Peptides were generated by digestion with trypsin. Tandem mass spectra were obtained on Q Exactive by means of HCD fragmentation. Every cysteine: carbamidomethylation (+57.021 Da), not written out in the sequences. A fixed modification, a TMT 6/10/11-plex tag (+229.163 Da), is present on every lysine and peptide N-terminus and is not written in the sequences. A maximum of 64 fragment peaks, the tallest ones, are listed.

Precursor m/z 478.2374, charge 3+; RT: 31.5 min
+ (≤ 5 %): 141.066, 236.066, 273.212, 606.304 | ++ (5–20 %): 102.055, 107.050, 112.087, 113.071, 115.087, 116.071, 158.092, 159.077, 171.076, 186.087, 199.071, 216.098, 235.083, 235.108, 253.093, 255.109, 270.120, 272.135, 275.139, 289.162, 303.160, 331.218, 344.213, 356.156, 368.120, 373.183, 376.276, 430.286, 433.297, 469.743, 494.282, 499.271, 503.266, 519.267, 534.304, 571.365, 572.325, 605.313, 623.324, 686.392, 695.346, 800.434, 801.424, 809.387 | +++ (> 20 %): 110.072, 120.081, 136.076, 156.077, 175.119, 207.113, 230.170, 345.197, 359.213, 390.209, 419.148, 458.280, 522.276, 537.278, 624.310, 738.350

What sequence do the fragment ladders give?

From precursor m/z 478.2374 and charge 3+, the neutral mass comes to 1431.690 Da.

The y series is read from the C-terminus and starts from water plus a proton (19.018):
y1 175.119: +156.101 = R
y2 289.162: +114.043 = N
y3 390.209: +101.047 = T
y4 537.278: +147.069 = F
y5 624.310: +87.032 = S
y6 695.346: +71.036 = A
Difference between MH+ and the last y ion: 737.35 = a gap that this step does not resolve

From the N-terminus, the b series, with one proton (1.007) as its origin:
b1 359.213: +358.206 = E with the terminal +229.16
b2 522.276: +163.063 = Y
b3 623.324: +101.048 = T
b4 738.350: +115.026 = D
b5 809.387: +71.037 = A

The peptide that matches is EYTDASFTNR, with a calculated mass of 1431.683 Da.

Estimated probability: 0.99
Marked peaks: 102.06 Imm-E, 112.09 Imm-R-NH3, 120.08 Imm-F, 136.08 Imm-Y, 141.07 internal AS-H2O, 158.09 y1-NH3, 159.08 internal AS, 175.12 y1, 207.11 internal SF-CO, 216.10 internal TN, 230.17 whole tag, 235.11 internal SF, 272.14 y2-NH3, 289.16 y2, 331.22 a1, 359.21 b1, 373.18 y3-NH3, 390.21 y3, 494.28 a2, 519.27 y4-H2O, 522.28 b2, 537.28 y4, 605.31 b3-H2O, 606.30 y5-H2O, 623.32 b3, 624.31 y5, 695.35 y6, 738.35 b4, 809.39 b5